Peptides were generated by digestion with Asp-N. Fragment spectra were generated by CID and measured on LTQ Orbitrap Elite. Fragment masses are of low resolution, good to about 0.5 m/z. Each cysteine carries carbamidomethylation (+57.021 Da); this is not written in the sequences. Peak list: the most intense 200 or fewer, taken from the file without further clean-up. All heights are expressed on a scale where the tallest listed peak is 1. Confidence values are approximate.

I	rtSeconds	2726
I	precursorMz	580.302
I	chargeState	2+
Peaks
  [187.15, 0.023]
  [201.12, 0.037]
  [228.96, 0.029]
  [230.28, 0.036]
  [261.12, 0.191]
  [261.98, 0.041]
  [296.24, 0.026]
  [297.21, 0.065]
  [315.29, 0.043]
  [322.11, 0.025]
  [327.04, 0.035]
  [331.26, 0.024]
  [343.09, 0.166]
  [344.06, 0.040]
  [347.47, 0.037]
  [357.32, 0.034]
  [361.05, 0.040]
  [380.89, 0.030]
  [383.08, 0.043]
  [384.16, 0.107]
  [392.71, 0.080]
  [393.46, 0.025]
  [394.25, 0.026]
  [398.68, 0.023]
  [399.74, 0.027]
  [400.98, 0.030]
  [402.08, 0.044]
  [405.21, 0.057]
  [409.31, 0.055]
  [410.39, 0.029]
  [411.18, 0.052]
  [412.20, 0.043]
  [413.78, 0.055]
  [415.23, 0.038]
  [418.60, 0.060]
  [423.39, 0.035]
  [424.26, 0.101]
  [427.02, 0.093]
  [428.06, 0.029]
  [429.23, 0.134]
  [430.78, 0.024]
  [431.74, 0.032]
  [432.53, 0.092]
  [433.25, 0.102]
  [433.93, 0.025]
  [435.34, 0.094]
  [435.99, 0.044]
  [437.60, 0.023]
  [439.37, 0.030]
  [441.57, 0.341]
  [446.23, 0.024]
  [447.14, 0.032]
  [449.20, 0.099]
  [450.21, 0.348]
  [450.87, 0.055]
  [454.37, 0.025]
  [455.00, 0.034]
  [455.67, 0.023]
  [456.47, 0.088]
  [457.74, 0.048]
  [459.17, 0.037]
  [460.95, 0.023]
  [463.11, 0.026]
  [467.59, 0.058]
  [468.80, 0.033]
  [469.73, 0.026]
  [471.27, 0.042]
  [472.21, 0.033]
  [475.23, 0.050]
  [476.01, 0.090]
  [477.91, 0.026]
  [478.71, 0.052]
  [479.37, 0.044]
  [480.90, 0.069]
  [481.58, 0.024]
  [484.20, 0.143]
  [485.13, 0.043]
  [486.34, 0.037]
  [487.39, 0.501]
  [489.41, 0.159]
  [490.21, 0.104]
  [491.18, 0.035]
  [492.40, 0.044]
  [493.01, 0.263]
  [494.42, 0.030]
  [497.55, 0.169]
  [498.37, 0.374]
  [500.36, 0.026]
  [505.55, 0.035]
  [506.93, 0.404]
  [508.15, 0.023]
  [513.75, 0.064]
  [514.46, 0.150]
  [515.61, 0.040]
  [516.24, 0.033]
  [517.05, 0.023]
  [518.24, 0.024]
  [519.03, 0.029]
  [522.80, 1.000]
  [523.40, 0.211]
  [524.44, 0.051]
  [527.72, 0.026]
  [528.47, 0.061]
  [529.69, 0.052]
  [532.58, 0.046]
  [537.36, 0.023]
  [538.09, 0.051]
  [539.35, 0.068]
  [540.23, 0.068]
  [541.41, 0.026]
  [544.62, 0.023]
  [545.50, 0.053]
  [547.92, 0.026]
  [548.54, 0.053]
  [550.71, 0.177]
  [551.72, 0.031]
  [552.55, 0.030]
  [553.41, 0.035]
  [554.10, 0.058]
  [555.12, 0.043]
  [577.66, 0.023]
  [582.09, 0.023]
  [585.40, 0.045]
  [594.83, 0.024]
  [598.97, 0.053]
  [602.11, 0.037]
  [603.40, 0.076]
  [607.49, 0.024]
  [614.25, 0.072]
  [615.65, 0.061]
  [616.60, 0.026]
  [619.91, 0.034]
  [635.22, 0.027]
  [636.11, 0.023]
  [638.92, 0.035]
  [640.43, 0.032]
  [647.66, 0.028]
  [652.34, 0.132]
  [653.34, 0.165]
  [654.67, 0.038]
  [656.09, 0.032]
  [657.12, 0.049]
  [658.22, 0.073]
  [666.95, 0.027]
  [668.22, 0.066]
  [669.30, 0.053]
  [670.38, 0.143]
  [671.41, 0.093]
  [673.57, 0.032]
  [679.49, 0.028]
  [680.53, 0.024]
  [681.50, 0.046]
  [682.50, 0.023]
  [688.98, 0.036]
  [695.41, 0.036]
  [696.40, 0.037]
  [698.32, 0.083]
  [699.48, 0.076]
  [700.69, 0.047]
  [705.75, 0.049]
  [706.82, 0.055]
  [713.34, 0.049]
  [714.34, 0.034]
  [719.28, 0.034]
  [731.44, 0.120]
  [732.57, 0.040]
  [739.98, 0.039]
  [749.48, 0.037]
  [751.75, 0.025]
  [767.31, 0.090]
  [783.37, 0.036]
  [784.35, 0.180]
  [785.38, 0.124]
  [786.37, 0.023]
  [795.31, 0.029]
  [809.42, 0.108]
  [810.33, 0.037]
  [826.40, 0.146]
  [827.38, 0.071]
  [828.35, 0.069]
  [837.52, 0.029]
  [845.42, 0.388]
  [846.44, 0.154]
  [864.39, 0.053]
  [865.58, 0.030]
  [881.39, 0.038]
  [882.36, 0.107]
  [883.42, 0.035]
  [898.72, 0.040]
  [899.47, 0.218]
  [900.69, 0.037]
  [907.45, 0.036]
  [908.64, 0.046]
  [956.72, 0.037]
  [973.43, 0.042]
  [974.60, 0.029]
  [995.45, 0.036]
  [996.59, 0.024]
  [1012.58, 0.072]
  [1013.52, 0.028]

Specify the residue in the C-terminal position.
E, that is, glutamate.

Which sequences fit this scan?
DAKNKLNDLE
Confidence: firm

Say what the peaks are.
261.12: y2, 490.21: y4, 731.44: y6, 845.42: y7, 487.39: y8^2, 522.80: y9^2, 187.15: b2, 429.23: b4, 670.38: b6, 784.35: b7, 899.47: b8, 450.21: b8^2, 1012.58: b9, 506.93: b9^2, 411.18: b4-H2O, 652.34: b6-H2O, 653.34: b6-NH3, 767.31: b7-NH3, 881.39: b8-H2O, 882.36: b8-NH3, 491.18: y4 iso1, 732.57: y6 iso1, 846.44: y7 iso1, 883.42: b8-NH3 iso1, 1013.52: b9 iso1